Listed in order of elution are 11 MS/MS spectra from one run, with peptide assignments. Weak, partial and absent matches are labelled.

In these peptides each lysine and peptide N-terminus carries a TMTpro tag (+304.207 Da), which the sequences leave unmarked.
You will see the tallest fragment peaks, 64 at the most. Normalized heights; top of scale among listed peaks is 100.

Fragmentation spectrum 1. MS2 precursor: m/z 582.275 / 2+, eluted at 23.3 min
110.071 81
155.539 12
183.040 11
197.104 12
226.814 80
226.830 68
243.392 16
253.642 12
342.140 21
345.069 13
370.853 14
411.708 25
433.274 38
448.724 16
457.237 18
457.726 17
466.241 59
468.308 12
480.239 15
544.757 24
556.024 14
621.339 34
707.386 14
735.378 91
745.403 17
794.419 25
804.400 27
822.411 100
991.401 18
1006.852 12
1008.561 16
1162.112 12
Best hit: QMGNSHEG
P(correct): 0.85
Other contenders: -
Peak assignments: 110.071 = immonium H, 342.140 = y3, 433.274 = b1, 480.239 = b6++, 544.757 = b7++, 621.339 = b3, 707.386 = a4, 735.378 = b4, 794.419 = a5, 804.400 = b5-H2O, 822.411 = b5

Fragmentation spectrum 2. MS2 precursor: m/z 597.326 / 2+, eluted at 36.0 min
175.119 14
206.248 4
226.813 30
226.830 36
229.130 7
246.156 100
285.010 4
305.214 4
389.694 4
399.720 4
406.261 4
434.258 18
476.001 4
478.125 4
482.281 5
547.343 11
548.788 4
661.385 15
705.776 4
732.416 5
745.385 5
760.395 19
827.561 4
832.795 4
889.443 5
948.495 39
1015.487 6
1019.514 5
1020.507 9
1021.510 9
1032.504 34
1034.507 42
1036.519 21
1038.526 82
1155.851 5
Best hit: ELNATDAR
P(correct): 0.85
Other contenders: -
Peak assignments: 175.119 = y1, 229.130 = y2-NH3, 246.156 = y2, 305.214 = whole tag, 406.261 = a1, 434.258 = b1, 547.343 = b2, 661.385 = b3, 732.416 = b4, 760.395 = y7, 948.495 = b6

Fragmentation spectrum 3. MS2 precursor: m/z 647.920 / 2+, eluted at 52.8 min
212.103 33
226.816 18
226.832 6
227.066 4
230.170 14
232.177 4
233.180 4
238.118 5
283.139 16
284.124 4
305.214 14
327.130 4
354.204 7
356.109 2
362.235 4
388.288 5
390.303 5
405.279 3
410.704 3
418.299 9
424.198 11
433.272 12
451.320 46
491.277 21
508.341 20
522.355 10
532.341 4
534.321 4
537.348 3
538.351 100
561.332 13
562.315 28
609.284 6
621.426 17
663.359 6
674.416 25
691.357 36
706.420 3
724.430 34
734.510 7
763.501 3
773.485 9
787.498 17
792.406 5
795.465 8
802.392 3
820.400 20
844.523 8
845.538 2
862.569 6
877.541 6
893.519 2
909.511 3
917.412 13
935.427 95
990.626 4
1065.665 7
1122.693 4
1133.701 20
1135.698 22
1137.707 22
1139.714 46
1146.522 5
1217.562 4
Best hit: INAAVAK
P(correct): 0.50
Other contenders: -
Peak assignments: 305.214 = whole tag, 390.303 = a1, 418.299 = b1, 451.320 = y1, 522.355 = y2, 532.341 = b2, 621.426 = y3, 674.416 = b4, 763.501 = y5, 773.485 = b5, 844.523 = b6, 877.541 = y6
Likely co-fragmented peptide: GEAEEDPNAWSK (3+, m/z 647.67): 491.277 = b2, 538.351 = y2, 562.315 = b3, 691.357 = b4, 724.430 = y3, 795.465 = y4, 820.400 = b5, 909.511 = y5, 935.427 = b6, 1146.522 = b8, 1217.562 = b9

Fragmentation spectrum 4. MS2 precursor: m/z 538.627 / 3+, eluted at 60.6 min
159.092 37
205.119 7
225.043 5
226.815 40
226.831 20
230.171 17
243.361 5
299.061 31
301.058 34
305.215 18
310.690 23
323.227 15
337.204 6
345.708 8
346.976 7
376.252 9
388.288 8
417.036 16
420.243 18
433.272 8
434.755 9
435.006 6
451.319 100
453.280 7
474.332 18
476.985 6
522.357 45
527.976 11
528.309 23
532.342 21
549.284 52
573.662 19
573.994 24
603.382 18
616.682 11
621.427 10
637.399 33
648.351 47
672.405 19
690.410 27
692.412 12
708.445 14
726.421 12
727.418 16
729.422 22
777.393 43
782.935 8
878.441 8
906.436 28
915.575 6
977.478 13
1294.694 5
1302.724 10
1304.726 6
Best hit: DEVEEAWK
P(correct): 0.99
Other contenders: -
Peak assignments: 159.092 = immonium W, 305.215 = whole tag, 310.690 = y2-NH3++, 420.243 = b1, 451.319 = y1, 549.284 = b2, 637.399 = y2, 648.351 = b3, 777.393 = b4, 878.441 = a5, 906.436 = b5, 977.478 = b6

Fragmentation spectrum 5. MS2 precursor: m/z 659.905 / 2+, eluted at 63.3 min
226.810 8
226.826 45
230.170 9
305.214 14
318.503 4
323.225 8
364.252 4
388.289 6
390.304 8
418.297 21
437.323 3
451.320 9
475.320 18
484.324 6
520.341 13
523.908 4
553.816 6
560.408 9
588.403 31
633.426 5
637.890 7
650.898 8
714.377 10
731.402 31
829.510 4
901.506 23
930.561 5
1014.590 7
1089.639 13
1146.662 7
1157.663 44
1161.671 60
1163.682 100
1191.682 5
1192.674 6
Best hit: LGLPGSTITR
P(correct): 0.80
Other contenders: -
Peak assignments: 305.214 = whole tag, 390.304 = a1, 418.297 = b1, 475.320 = b2, 560.408 = a3, 588.403 = b3, 650.898 = parent-H2O++, 714.377 = y7-NH3, 731.402 = y7, 829.510 = b6, 901.506 = y9, 930.561 = b7

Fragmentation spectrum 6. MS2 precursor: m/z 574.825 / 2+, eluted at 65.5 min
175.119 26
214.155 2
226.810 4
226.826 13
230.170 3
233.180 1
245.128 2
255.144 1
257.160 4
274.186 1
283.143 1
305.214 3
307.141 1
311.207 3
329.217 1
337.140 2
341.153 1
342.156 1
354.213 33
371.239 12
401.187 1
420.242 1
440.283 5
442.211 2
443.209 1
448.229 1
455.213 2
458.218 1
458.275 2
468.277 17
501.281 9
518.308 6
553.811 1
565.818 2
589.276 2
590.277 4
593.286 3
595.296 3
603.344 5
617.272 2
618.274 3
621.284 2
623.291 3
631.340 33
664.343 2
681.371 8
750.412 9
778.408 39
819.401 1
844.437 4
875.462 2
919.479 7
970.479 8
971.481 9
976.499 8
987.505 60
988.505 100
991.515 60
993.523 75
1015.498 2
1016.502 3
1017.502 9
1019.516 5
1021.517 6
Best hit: no peptide assigned

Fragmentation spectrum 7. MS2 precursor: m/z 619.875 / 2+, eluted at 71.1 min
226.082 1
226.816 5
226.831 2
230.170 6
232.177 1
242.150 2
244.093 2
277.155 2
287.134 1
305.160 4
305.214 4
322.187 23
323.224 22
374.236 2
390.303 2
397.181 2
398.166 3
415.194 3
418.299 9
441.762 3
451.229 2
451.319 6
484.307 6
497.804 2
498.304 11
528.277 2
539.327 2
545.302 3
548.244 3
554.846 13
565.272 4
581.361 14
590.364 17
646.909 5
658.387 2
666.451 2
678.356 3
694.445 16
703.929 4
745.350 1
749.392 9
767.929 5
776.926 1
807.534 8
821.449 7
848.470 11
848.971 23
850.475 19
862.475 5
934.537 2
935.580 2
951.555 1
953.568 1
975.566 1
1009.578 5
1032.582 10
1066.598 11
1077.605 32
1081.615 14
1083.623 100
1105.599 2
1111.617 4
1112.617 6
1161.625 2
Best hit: LYILQER
P(correct): 0.90
Other contenders: -
Peak assignments: 287.134 = y2-NH3, 305.214 = whole tag, 390.303 = a1, 415.194 = y3-NH3, 418.299 = b1, 528.277 = y4-NH3, 545.302 = y4, 581.361 = b2, 658.387 = y5, 666.451 = a3, 694.445 = b3, 807.534 = b4, 821.449 = y6, 935.580 = b5

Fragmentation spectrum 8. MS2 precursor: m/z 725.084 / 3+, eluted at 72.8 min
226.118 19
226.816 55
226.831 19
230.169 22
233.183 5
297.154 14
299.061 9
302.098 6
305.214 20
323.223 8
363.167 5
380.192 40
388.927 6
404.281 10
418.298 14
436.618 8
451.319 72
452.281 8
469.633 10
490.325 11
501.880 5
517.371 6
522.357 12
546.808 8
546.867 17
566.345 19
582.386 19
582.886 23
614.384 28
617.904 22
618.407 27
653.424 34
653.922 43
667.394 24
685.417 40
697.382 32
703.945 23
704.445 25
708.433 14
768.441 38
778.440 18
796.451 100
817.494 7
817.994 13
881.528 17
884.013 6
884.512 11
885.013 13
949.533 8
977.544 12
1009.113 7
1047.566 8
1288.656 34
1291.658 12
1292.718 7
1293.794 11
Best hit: FGTSVPQATVLTTDK
P(correct): 0.99
Other contenders: -
Peak assignments: 297.154 = internal PQA, 305.214 = whole tag, 451.319 = y1, 452.281 = b1, 566.345 = y2, 667.394 = y3, 697.382 = b4, 768.441 = y4, 778.440 = b5-H2O, 796.451 = b5, 881.528 = y5, 1292.718 = b10

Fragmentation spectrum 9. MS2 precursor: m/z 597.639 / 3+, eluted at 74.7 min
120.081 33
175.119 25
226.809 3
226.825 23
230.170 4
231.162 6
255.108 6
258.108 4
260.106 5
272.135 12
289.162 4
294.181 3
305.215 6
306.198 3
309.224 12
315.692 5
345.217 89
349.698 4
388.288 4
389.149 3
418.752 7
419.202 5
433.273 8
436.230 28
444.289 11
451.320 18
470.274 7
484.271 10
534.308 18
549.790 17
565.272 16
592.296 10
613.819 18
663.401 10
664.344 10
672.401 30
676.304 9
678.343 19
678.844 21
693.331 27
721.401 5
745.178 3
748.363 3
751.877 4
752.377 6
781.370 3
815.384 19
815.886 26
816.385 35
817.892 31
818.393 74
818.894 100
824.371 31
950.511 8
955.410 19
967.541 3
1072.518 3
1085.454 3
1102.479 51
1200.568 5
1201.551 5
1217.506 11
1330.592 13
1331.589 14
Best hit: RLDFMMQEFNR
P(correct): 0.99
Other contenders: -
Peak assignments: 120.081 = immonium F, 175.119 = y1, 231.162 = b1++, 258.108 = internal QE, 260.106 = internal MQ, 272.135 = y2-NH3, 289.162 = y2, 305.215 = whole tag, 345.217 = b3++, 389.149 = internal MQE, 418.752 = b4++, 419.202 = y3-NH3, 436.230 = y3, 484.271 = b5++, 549.790 = b6++, 565.272 = y4, 613.819 = b7++, 672.401 = b3-NH3, 676.304 = y5-NH3, 678.343 = b8++, 678.844 = b8++ iso1, 693.331 = y5, 751.877 = b9++, 752.377 = b9++ iso1, 824.371 = y6, 950.511 = b5-NH3, 955.410 = y7, 967.541 = b5, 1085.454 = y8-NH3, 1102.479 = y8, 1217.506 = y9, 1330.592 = y10, 1331.589 = y10 iso1

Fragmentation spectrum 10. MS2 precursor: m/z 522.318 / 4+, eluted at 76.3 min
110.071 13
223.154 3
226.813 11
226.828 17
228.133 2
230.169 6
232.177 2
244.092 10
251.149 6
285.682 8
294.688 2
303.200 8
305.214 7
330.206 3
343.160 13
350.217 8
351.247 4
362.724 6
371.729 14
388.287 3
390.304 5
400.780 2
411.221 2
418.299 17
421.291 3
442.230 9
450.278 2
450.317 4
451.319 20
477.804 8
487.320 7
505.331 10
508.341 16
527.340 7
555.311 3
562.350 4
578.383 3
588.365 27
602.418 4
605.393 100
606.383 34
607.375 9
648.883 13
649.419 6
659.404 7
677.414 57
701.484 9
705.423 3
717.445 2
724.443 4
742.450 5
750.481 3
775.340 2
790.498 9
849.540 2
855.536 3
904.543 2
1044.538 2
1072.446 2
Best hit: ISTAINEVVLHPGK
P(correct): 0.99
Other contenders: -
Peak assignments: 110.071 = immonium H, 223.154 = internal LH-CO, 228.133 = internal IN, 244.092 = internal NE, 251.149 = internal LH, 294.688 = y3-NH3++, 303.200 = y3++, 305.214 = whole tag, 343.160 = internal NEV, 350.217 = internal VLH, 371.729 = y4++, 390.304 = a1, 418.299 = b1, 442.230 = internal NEVV, 451.319 = y1, 477.804 = y6++, 487.320 = b2-H2O, 505.331 = b2, 508.341 = y2, 527.340 = y7++, 578.383 = a3, 588.365 = b3-H2O, 605.393 = y3, 606.383 = b3, 648.883 = y9++, 649.419 = a4, 659.404 = b4-H2O, 677.414 = b4, 705.423 = y10++, 724.443 = y4-H2O, 742.450 = y4, 790.498 = b5, 855.536 = y5, 904.543 = b6

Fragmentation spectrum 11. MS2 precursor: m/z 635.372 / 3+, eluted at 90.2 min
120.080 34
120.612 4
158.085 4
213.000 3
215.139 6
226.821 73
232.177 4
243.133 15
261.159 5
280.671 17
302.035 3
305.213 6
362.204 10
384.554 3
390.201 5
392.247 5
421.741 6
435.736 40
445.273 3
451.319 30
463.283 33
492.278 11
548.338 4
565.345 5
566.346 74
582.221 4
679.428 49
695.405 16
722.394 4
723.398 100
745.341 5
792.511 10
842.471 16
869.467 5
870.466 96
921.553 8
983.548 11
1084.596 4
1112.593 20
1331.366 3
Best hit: SAPYFLEILDK
P(correct): 0.99
Other contenders: -
Peak assignments: 120.080 = immonium F, 215.139 = internal LE-CO, 243.133 = internal LE, 261.159 = internal FL, 305.213 = whole tag, 390.201 = internal FLE, 392.247 = b1, 445.273 = b2-H2O, 451.319 = y1, 463.283 = b2, 548.338 = y2-H2O, 566.346 = y2, 679.428 = y3, 695.405 = a4, 723.398 = b4, 792.511 = y4, 842.471 = a5, 870.466 = b5, 921.553 = y5, 983.548 = b6, 1084.596 = a7, 1112.593 = b7

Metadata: Cleavage enzyme: trypsin. The peptides were measured on Orbitrap Fusion Lumos.